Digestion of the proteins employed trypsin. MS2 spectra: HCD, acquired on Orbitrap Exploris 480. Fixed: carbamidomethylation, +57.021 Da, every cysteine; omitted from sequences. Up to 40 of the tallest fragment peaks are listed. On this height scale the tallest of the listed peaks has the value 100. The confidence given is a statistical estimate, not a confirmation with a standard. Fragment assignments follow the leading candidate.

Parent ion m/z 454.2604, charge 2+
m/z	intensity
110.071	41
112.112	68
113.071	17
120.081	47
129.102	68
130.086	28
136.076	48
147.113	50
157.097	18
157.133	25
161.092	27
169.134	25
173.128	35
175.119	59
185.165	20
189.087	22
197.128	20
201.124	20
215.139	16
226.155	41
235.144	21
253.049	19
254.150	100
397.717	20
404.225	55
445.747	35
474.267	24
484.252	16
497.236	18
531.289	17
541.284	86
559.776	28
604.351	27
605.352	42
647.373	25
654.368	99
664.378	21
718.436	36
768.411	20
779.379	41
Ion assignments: 175.119 y1, 404.225 y3, 541.284 y4, 654.368 y5, 768.411 y6, 254.150 b2, 112.112 a1, 226.155 a2, 445.747 precursor-17^2, 110.071 imm. H
Hits: {"(+26.02)-INLHTQR": 0.85, "anything else": 0.15}
PTMs: an acetaldehyde adduct on the N-terminus; Mass error: +3.0 ppm; Matched intensity: 42%; Bond coverage: 5 of 6; Neutral mass: 906.506 Da; Order taken from the database: T5-Q6